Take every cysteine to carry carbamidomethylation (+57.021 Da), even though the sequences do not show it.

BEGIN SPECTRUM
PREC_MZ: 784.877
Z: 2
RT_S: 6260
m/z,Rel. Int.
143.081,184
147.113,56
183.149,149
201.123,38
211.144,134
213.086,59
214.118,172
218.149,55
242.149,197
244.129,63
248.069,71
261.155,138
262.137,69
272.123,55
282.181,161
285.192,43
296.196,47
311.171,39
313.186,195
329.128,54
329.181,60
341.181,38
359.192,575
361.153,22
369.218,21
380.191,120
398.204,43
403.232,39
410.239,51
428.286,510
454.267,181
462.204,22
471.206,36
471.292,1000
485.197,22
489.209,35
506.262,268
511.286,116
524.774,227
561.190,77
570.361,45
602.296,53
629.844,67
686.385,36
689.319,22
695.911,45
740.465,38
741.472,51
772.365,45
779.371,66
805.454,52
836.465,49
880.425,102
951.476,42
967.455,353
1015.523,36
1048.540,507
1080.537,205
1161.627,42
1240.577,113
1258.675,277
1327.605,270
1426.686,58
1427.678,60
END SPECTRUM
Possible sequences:
- [+43.0058]-VVSCLSTCIFPDK	0.99
Modifications: carbamylation on the N-terminus
Intensity explained: 37%
Bonds covered: 11 of 12
Protein's organism: Homo sapiens
Order taken from the database: C8-I9
Identified fragments:
y1	147.113
y2	262.137
y3	359.192
y4	506.262
y6	779.371
y7	880.425
y8	967.455
y9	1080.537
y10	1240.577
y11	1327.605
y12	1426.686
b1	143.081
b2	242.149
b3	329.181
b4	489.209
b5	602.296
b6	689.319
y2-H2O	244.129
y3-H2O	341.181
b3-H2O	311.171
b4-H2O	471.206
b7-H2O	772.365
internal SCL	361.153
internal CLST	462.204
y12 isotope	1427.678

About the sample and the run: Species sampled: Homo sapiens. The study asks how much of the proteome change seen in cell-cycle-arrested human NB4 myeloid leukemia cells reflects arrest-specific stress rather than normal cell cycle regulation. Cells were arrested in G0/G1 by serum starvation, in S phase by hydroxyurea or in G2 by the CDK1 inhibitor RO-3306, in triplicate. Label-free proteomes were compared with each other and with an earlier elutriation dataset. Sample conditions: strain: NB4; material: cells; medium: RPMI-1640; method: label-free nanoLC-MS/MS, Q Exactive, Top10 HCD. Protease for the digest: trypsin. Acquired with HCD fragmentation.